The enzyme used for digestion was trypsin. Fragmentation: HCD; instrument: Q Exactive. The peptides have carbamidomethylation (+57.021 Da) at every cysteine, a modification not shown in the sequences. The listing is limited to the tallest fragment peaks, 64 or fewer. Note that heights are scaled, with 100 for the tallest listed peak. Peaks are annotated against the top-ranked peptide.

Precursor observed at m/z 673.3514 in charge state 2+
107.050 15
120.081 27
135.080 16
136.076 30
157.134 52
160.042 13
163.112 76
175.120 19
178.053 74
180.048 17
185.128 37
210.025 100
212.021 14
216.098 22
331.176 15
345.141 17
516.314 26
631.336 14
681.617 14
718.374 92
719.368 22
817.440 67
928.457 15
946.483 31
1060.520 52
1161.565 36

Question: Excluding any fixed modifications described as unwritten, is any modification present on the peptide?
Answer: Nope.

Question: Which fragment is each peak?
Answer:
  175.120 y1 +R
  516.314 y4 +LVE
  631.336 y5 +D
  718.374 y6 +S
  817.440 y7 +V
  946.483 y8 +E
  1060.520 y9 +N
  1161.565 y10 +T
  185.128 b2 +AL
  928.457 y8-H2O
  157.134 a2
  216.098 internal TN
  345.141 internal TNE

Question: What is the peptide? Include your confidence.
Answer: ALTNEVSDLVER - 99%

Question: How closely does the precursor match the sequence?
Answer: The m/z calculates to 673.3515, so the error is -0.2 ppm.

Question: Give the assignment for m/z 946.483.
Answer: m/z 946.483 is identified as y8, representing the last 8 residues (EVSDLVER), charge 1+.

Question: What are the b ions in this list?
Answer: b2.